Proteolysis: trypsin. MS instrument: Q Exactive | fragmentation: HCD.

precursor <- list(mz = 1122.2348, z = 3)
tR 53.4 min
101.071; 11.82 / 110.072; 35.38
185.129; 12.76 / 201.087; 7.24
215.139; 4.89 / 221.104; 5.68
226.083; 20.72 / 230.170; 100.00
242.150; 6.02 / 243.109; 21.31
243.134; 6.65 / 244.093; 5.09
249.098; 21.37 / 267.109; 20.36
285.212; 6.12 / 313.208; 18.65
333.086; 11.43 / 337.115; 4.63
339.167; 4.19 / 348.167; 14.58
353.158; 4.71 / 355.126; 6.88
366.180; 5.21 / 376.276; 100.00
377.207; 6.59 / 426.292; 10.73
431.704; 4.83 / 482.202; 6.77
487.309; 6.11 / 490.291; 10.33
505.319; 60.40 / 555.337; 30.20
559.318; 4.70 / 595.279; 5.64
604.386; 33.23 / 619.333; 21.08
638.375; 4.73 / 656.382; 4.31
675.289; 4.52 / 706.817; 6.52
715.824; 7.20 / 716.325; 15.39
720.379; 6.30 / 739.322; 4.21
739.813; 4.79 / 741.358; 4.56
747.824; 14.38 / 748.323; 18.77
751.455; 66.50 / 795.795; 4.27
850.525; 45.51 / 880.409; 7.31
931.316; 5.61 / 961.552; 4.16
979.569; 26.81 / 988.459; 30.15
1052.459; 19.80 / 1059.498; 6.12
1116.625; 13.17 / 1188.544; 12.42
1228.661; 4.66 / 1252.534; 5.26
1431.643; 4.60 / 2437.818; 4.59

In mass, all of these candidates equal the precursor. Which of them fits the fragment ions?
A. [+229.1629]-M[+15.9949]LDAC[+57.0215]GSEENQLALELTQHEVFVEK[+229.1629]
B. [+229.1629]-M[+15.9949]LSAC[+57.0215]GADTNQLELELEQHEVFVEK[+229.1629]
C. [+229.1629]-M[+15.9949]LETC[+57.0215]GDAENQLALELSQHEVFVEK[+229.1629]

Option C. Ion matches (b and y): 9 for A, 9 for B and 14 for C.

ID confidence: 99%
Explained peaks: 230.170 intact tag; 376.276 y1; 751.455 y4; 505.319 y2; 850.525 y5; 110.072 H immonium; 604.386 y3; 555.337 b3-CH4SO; 988.459 b7-CH4SO; 979.569 y6; 249.098 int. HE-H2O; 243.109 int. NQ; 619.333 b3; 226.083 int. EN-H2O; 267.109 int. HE; 1052.459 b7; 348.167 int. HEV-H2O; 1116.625 y7; 185.129 int. LA; 1188.544 b9-CH4SO; 101.071 Q immonium; 333.086 int. C[+57.0215]GD; 426.292 b2-CH4SO; 490.291 b2; 880.409 b5; 201.087 int. AE; 482.202 int. SQHE; 243.134 int. LE; 377.207 b1; 720.379 b4; 1059.498 b8-CH4SO; 487.309 y2-H2O; 242.150 int. QL; 1252.534 b9; 366.180 int. HEV; 244.093 int. EN; 215.139 int. LE-CO; 353.158 int. SQH; 656.382 b4-CH4SO; 961.552 y6-H2O